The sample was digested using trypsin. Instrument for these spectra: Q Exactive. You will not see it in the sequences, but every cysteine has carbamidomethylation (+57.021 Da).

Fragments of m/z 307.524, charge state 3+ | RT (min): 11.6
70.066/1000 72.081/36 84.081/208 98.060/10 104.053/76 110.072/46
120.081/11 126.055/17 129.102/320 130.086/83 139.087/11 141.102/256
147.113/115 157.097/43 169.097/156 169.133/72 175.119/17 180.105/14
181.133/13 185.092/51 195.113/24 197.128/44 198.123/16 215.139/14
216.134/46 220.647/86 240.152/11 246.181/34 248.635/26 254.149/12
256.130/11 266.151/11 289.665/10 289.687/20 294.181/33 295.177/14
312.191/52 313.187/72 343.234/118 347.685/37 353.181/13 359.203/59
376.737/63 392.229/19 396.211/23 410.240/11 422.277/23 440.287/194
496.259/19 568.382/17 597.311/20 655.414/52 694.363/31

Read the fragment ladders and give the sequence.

The uncharged mass of the precursor at m/z 307.524 (3+) is 919.550 Da.

y ladder (C-terminus first), start = water + proton (19.018):
y1 147.113: +128.095 = K
y2 246.181: +99.068 = V
y3 343.234: +97.053 = P
y4 440.287: +97.053 = P
y5 568.382: +128.095 = K
y6 655.414: +87.032 = S
Step from the last y ion to MH+: 265.14 = tentatively H + K, order unknown

Reading from the N-terminal end, the b series starts at a proton (1.007):
b2 169.097: +168.090 = tentatively A + P, order unknown
b3 266.151: +97.054 = P
b4 353.181: +87.030 = S

These singly charged ions give only part of the sequence: [168.090]PSKPPVK.

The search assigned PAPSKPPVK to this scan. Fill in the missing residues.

PA accounts for the 168.090 gap (calc. 168.090).
Peptide mass: 919.549 Da (calculated).

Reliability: 99%
Fragment ions: Imm-P 70.07; Imm-V 72.08; Imm-K-NH3 84.08; y1-H2O 129.10; y1-NH3 130.09; a2 141.10; y1 147.11; internal PS-CO 157.10; b2 169.10; internal PV-CO 169.13; internal PS 185.09; internal PP 195.11; internal PV 197.13; internal SK-H2O 198.12; internal SK 216.13; y4++ 220.65; y2 246.18; internal APS 256.13; b3 266.15; b6++ 289.67; internal PPV 294.18; internal PSK-H2O 295.18; internal PSK 313.19; y3 343.23; b4 353.18; y7++ 376.74; internal PSKP 410.24; y4-H2O 422.28; y4 440.29; y5 568.38; y6 655.41